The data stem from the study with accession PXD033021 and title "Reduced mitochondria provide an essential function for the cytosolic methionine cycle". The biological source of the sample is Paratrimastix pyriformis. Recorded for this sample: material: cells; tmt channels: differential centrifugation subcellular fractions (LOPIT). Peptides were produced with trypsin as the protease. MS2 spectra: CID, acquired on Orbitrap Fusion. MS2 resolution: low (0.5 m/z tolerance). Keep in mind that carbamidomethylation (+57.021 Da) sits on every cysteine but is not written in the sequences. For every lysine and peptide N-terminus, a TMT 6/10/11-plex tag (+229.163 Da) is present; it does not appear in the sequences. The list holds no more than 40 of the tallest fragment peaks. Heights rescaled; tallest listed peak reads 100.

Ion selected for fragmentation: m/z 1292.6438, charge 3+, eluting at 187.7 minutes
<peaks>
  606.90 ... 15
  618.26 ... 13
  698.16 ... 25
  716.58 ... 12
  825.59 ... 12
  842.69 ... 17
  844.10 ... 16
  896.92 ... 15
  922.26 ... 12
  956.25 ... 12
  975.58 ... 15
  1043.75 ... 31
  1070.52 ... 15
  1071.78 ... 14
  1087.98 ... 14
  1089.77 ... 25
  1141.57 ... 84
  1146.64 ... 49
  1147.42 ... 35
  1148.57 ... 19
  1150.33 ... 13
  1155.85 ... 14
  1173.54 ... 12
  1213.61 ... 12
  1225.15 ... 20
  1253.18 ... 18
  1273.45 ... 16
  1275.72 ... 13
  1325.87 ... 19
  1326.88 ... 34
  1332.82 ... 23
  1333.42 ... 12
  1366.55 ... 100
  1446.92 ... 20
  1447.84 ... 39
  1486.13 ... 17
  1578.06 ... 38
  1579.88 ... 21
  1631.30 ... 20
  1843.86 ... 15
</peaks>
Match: ILLEQEDAALCQAGTEITLMNWGNCVVDEVVR (very likely, 90%)
Modified residues: only the fixed ones | Theoretical neutral mass: 3874.9106 Da | Precursor mass error: -0.3 ppm | Explained intensity: 42% | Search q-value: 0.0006 | Taxon: Paratrimastix pyriformis
Labelled peaks:
<peaks>
  606.90 ... 15 b9^2
  618.26 ... 13 none
  698.16 ... 25 none
  716.58 ... 12 y6
  825.59 ... 12 none
  842.69 ... 17 none
  844.10 ... 16 none
  896.92 ... 15 y15^2
  922.26 ... 12 b15^2
  956.25 ... 12 none
  975.58 ... 15 y8
  1043.75 ... 31 none
  1070.52 ... 15 b7
  1071.78 ... 14 y9-H2O
  1087.98 ... 14 none
  1089.77 ... 25 y9
  1141.57 ... 84 b8 or b19-H2O^2
  1146.64 ... 49 y10
  1147.42 ... 35 none
  1148.57 ... 19 none
  1150.33 ... 13 b19^2
  1155.85 ... 14 none
  1173.54 ... 12 none
  1213.61 ... 12 none
  1225.15 ... 20 none
  1253.18 ... 18 none
  1273.45 ... 16 none
  1275.72 ... 13 none
  1325.87 ... 19 b10
  1326.88 ... 34 none
  1332.82 ... 23 y11 or y23^2
  1333.42 ... 12 none
  1366.55 ... 100 none
  1446.92 ... 20 y12
  1447.84 ... 39 none
  1486.13 ... 17 b11
  1578.06 ... 38 y13
  1579.88 ... 21 none
  1631.30 ... 20 none
  1843.86 ... 15 none
</peaks>